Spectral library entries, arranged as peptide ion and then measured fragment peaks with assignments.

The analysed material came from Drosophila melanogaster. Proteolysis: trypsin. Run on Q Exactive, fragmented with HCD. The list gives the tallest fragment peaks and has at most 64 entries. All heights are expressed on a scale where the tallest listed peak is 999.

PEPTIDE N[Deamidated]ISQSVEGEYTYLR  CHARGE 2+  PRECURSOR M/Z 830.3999
101.071	185	immonium Q
102.055	79	immonium E
105.066	151	?
110.071	172	?
120.081	179	?
129.066	304	?
129.102	272	?
130.065	152	?
130.086	82	?
132.081	182	?
136.076	344	immonium Y
141.102	129	?
147.113	130	?
155.081	72	?
155.118	118	?
159.091	212	?
159.112	80	SV-CO internal
169.097	314	SV-H2O internal
175.119	308	y1
181.060	112	?
183.112	171	?
187.086	252	?
187.107	79	SV internal
198.087	109	SQ-H2O internal
199.071	109	?
201.123	999	a2
215.138	90	?
216.097	467	SQ internal
229.118	429	b2
231.170	130	?
240.097	77	?
260.139	709	?
268.092	96	?
268.165	137	?
285.119	218	SQS-H2O internal
286.100	73	?
288.133	512	?
288.201	93	y2
298.140	167	b3-H2O
303.130	148	SQS internal
315.166	80	QSV internal
316.148	174	b3
344.126	75	?
345.213	144	?
384.189	107	?
399.260	118	?
426.197	97	b4-H2O
451.266	118	y3
513.229	87	b5-H2O
531.240	81	b5
552.313	136	y4
715.377	304	y5
827.357	82	?
844.421	105	y6
901.439	753	y7
974.428	111	?
1012.471	124	y8-H2O
1029.523	77	?
1030.483	849	y8
1129.550	415	y9
1142.519	86	?
1216.582	778	y10
1372.689	97	?
1431.668	135	y12
Est. probability: 0.98

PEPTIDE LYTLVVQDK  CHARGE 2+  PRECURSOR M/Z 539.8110
101.071	68	immonium Q
102.055	44	?
110.071	71	?
120.081	92	?
124.112	47	?
129.102	116	y1-H2O
130.065	56	?
130.086	57	y1-NH3
136.076	999	immonium Y
141.102	47	?
147.113	77	y1
159.091	247	?
167.081	53	?
169.133	260	?
175.119	158	?
187.144	116	TL-CO internal
195.076	65	?
196.060	58	?
197.128	94	TL-H2O internal
213.087	40	?
213.159	51	LV internal
215.139	177	TL internal
228.134	58	VQ internal
233.131	460	?
244.093	59	QD internal
247.106	54	YT-H2O internal
249.159	677	a2
255.146	52	?
261.126	90	?
262.139	129	y2
265.118	62	YT internal
272.172	95	?
274.186	47	?
276.166	142	?
277.154	169	b2
310.155	61	?
314.207	160	TLV internal
336.155	47	?
343.161	69	VQD internal
360.191	103	b3-H2O
372.187	112	y3-H2O
373.170	147	y3-NH3
378.200	55	b3
383.209	41	?
390.197	197	y3
447.205	73	?
474.266	41	y8-H2O 2+
489.265	290	y4
502.224	48	?
514.298	56	?
519.252	139	?
549.312	70	?
588.334	233	y5
615.347	93	?
632.335	282	?
701.417	125	y6
801.418	159	?
802.465	307	y7
812.456	44	?
818.413	358	?
881.422	52	?
931.497	56	?
941.482	87	?
965.534	48	y8
Est. probability: 0.99

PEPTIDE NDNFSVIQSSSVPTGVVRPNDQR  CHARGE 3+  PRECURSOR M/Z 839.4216
120.081	93	immonium F
129.102	61	?
136.076	82	?
173.128	83	?
175.119	187	y1
185.092	51	?
197.128	56	VP internal
201.123	63	?
202.082	54	a2
215.139	103	?
228.134	68	?
230.077	323	b2
233.095	52	?
234.124	55	NF-CO internal
261.090	73	?
262.119	52	NF internal
286.145	62	?
300.156	135	?
303.177	999	y2
311.170	60	IQS-H2O internal
326.109	46	b3-H2O
327.093	61	b3-NH3
329.182	73	IQS internal
331.139	55	?
344.120	226	b3
371.230	67	?
394.208	88	?
399.225	66	?
412.219	90	?
446.166	60	?
491.188	106	b4
516.316	46	?
525.302	47	?
543.181	61	?
561.195	59	b5-NH3
619.832	134	y11 2+
629.302	52	y5
642.250	65	?
659.277	85	b6-H2O
756.405	112	y14 2+
799.915	322	y15 2+
806.929	47	?
832.413	56	?
854.941	58	y16-H2O 2+
855.434	169	y16-NH3 2+
863.944	354	y16 2+
903.461	69	?
920.486	612	y17 2+
936.487	46	?
970.022	178	y18 2+
987.509	633	?
1013.539	310	y19 2+
1017.498	67	?
1070.547	169	?
1087.070	85	y20 2+
1134.545	194	?
1180.559	138	?
1183.633	59	?
1221.635	89	y11-NH3
1279.620	48	?
1296.650	56	?
1298.642	68	?
1424.710	86	?
1537.799	82	?
Est. probability: 0.99

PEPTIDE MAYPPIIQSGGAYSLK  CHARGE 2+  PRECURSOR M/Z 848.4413
104.053	53	immonium M
110.071	32	?
120.081	67	?
126.055	35	?
129.102	119	y1-H2O
130.086	106	y1-NH3
136.076	542	immonium Y
137.077	43	immonium Y M+1
147.113	170	y1
155.081	94	?
173.128	38	?
175.090	102	a2
175.120	41	?
176.107	41	?
183.149	103	PI-CO internal
195.113	42	PP internal
203.085	181	b2
211.144	109	PI internal
221.128	31	?
226.119	111	?
233.128	75	YP-CO internal
260.196	82	y2
261.123	54	YP internal
308.196	143	PPI internal
345.191	59	?
347.229	64	y3
366.145	78	b3
373.187	36	?
381.212	33	?
393.286	32	?
421.280	113	PPII internal
490.277	133	?
510.290	48	y4
544.276	61	?
549.340	62	PPIIQ internal
590.314	87	?
617.345	129	y12 2+
656.866	33	y13-H2O 2+
665.871	999	y13 2+
695.371	78	y7
724.380	79	?
724.870	38	?
731.419	47	?
754.411	34	?
782.404	158	y8
821.451	106	?
825.446	41	?
859.479	58	?
893.436	80	y9-NH3
910.462	125	y9
973.521	41	?
974.507	60	?
984.510	49	?
1023.545	196	y10
1053.539	52	?
1071.546	49	?
1074.565	58	?
1075.559	61	?
1136.626	48	y11
1221.637	42	?
1222.623	42	?
1233.682	257	y12
1330.736	166	y13
1447.736	32	?
Est. probability: 0.99

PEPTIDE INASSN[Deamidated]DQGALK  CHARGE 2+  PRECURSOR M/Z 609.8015
102.056	56	?
115.087	266	?
129.103	321	y1-H2O
130.086	121	y1-NH3
141.066	68	?
141.102	56	?
143.082	336	?
147.113	218	y1
155.082	49	?
158.092	193	?
159.077	54	?
159.113	355	?
167.056	221	?
173.129	113	?
175.119	50	?
183.113	225	?
186.088	176	?
187.108	153	?
190.053	157	?
200.139	158	a2
201.124	106	?
211.108	180	b2-NH3
221.085	125	?
225.044	182	?
226.043	112	?
228.135	694	b2
229.119	145	?
239.095	515	?
244.166	56	?
260.198	63	y2
272.172	154	?
285.010	180	?
299.063	355	?
299.172	148	b3
306.986	50	?
331.233	101	y3
341.182	188	?
355.070	999	?
373.082	70	?
388.255	144	y4
415.040	64	?
418.995	128	?
499.287	129	y5-NH3
516.317	221	y5
524.261	55	?
558.299	56	?
627.308	119	?
628.313	193	?
631.346	252	y6
746.369	234	y7
757.354	62	?
833.402	420	y8
834.394	118	?
844.419	60	?
866.388	158	?
919.442	51	?
920.436	399	y9
929.401	110	?
973.449	48	y10-H2O
991.468	434	y10
1030.445	57	?
1031.444	61	?
1088.493	50	y11-NH3
1105.500	153	y11
Est. probability: 0.99

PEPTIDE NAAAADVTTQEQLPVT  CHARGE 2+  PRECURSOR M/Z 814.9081
101.071	216	immonium Q
102.055	87	y1-H2O
110.071	202	?
116.071	82	?
120.081	190	?
129.066	68	?
129.102	403	?
130.086	87	?
136.076	190	?
143.082	120	?
145.097	64	?
147.113	113	?
158.092	105	a2
159.092	130	?
161.092	70	?
167.055	92	?
169.133	954	?
173.091	71	?
173.128	245	?
175.119	182	?
185.092	106	?
186.087	252	b2
189.087	82	?
197.128	999	?
201.123	191	y2-H2O
211.121	110	?
211.143	64	?
215.138	122	?
219.133	77	y2
225.043	70	?
228.134	92	?
229.130	226	a3
239.093	120	?
242.149	104	?
244.092	67	?
246.156	265	?
253.118	71	?
257.124	307	b3
258.106	103	AAD internal
266.149	65	?
284.161	122	?
285.009	81	?
298.175	205	y3-H2O
299.061	200	?
316.186	662	y3
327.166	66	?
328.161	149	b4
339.165	539	?
354.179	77	?
355.069	253	?
357.177	188	AADV internal
359.027	80	?
399.193	76	b5
429.268	97	y4
452.251	126	?
488.268	83	?
514.224	114	b6
590.316	93	?
596.265	75	b7-NH3
613.294	133	b7
701.339	68	?
860.447	67	?
1273.644	87	?
1564.673	74	?
Est. probability: 0.99